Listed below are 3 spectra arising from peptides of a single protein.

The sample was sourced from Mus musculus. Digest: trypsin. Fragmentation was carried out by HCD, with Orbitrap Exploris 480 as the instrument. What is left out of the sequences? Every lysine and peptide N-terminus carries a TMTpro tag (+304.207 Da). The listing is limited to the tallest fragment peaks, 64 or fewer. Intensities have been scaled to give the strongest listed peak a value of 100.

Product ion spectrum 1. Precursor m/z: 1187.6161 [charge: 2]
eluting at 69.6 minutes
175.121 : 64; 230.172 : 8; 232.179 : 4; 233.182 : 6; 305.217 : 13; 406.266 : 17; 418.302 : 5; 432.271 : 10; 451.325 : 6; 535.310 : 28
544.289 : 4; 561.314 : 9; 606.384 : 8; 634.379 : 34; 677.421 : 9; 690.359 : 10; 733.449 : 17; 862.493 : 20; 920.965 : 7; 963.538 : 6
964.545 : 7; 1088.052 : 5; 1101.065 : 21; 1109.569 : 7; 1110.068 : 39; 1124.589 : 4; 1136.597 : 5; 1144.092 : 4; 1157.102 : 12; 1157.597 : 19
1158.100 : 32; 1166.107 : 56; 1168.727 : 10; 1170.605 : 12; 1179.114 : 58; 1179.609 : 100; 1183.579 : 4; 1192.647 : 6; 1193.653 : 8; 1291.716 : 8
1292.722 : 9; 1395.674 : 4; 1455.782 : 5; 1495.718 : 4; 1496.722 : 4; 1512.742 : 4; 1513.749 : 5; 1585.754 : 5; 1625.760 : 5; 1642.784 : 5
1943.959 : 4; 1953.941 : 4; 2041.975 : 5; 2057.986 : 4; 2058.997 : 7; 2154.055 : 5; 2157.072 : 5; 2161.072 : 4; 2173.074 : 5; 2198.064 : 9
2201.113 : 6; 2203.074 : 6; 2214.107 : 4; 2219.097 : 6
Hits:
1. TEVVETTQVYTEEETRR [near certain]
Fragment ions:
175.121,y_1
432.271,y_3
561.314,y_4
690.359,y_5
1512.742,y_12
406.266,b_1
535.310,b_2
634.379,b_3
733.449,b_4
862.493,b_5
963.538,b_6
1192.647,b_8
1291.716,b_9
544.289,y_4-17
1495.718,y_12-17
606.384,a_3
1179.114,precursor-17^2
305.217,whole tag
1179.609,precursor-17^2 M+1
1193.653,b_8 M+1
1292.722,b_9 M+1
1496.722,y_12-17 M+1
1513.749,y_12 M+1

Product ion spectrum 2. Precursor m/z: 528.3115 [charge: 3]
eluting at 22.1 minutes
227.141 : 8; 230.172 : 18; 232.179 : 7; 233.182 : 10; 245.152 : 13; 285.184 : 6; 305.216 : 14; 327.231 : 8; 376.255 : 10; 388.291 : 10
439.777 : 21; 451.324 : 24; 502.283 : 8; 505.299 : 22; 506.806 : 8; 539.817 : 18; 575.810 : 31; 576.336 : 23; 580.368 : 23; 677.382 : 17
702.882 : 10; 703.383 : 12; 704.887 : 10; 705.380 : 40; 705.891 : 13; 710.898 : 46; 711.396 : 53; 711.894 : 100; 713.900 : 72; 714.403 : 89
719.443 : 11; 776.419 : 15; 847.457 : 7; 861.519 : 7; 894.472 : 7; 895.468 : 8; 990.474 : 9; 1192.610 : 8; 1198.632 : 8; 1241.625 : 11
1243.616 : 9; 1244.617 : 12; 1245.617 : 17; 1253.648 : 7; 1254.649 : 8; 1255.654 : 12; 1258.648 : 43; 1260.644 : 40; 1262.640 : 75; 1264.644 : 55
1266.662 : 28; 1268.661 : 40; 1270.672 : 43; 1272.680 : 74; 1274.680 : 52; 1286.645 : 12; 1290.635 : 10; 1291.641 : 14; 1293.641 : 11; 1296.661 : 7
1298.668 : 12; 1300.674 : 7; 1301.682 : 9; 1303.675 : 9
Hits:
1. AEAEAAREK [near certain]
Fragment ions:
451.324,y_1
580.368,y_2
439.777,y_5^2
539.817,y_7^2
376.255,b_1
505.299,b_2
576.336,b_3
705.380,b_4
776.419,b_5
847.457,b_6
502.283,b_7^2
719.443,y_3-17
861.519,y_5-17
677.382,a_4
305.216,whole tag

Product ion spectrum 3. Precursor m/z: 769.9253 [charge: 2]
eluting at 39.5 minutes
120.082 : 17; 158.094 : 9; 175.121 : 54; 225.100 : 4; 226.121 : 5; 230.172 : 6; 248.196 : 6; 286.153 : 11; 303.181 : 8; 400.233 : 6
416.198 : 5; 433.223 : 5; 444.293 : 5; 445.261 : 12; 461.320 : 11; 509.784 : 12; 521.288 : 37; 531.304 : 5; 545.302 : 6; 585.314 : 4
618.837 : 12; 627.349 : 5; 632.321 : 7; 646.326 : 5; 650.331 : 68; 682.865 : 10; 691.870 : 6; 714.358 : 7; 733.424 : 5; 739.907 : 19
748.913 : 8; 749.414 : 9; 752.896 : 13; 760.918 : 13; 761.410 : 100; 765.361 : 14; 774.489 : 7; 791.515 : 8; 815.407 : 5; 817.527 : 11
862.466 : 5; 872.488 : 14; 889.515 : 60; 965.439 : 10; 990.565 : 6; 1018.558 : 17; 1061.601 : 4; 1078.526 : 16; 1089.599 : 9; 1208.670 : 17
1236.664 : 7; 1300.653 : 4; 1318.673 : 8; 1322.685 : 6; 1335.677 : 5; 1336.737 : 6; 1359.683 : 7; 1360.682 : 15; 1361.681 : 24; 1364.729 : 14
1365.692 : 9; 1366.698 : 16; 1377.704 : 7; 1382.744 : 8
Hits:
1. RLAEDEAFQR [near certain]
Fragment ions:
175.121,y_1
303.181,y_2
521.288,y_4
650.331,y_5
765.361,y_6
965.439,y_8
1078.526,y_9
461.320,b_1
774.489,b_4
889.515,b_5
445.261,b_5^2
1018.558,b_6
509.784,b_6^2
1089.599,b_7
545.302,b_7^2
1236.664,b_8
618.837,b_8^2
1364.729,b_9
682.865,b_9^2
158.094,y_1-17
286.153,y_2-17
433.223,y_3-17
632.321,y_5-18
872.488,b_5-17
990.565,a_6
1061.601,a_7
1208.670,a_8
1336.737,a_9
760.918,precursor-18^2
761.410,precursor-17^2
120.082,immonium F

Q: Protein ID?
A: Plectin (Plec, Q9QXS1).